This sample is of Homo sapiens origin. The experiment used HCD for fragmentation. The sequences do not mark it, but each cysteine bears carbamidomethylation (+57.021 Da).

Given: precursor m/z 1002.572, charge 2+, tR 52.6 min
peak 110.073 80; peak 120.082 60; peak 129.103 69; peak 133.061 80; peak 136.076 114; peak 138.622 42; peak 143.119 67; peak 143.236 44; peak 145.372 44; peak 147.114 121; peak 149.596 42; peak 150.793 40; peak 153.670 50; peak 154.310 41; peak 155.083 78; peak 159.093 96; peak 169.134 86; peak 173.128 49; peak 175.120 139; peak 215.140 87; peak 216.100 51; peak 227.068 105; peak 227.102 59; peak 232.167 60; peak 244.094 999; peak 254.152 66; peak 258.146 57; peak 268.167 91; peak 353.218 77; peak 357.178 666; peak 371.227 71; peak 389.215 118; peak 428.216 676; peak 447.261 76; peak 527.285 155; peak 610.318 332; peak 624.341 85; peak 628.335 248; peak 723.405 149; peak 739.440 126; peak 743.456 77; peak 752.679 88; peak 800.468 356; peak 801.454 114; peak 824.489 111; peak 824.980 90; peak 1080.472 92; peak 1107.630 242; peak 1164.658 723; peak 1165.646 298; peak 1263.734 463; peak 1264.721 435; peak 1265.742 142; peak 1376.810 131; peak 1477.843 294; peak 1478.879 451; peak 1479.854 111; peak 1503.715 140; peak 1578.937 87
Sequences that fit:
1) DQIAVTIVGGHLGLQLNQK	99%
Formula: C88H150N26O27 | Monoisotopic mass: 2003.1164 Da | Backbone bonds with an ion: 12 of 18 | Source protein: N-acetylaspartylglutamate synthase A (RIMKLA, Q8IXN7) | Species: Homo sapiens | Observed mass: 2003.129 Da
Peak identities: Imm-H = 110.073 | y1-H2O = 129.103 | y1 = 147.114 | internal-TI = 215.140 | a2 = 216.100 | b2-NH3 = 227.068 | b2 = 244.094 | y2-NH3 = 258.146 | b3 = 357.178 | y3 = 389.215 | b4 = 428.216 | b5 = 527.285 | b6-H2O = 610.318 | b6 = 628.335 | b7-H2O = 723.405 | y14²⁺ = 739.440 | y6 = 743.456 | y7 = 800.468 | y16²⁺ = 824.489 | y10 = 1107.630 | y11 = 1164.658 | y12 = 1263.734 | y13 = 1376.810 | y14 = 1477.843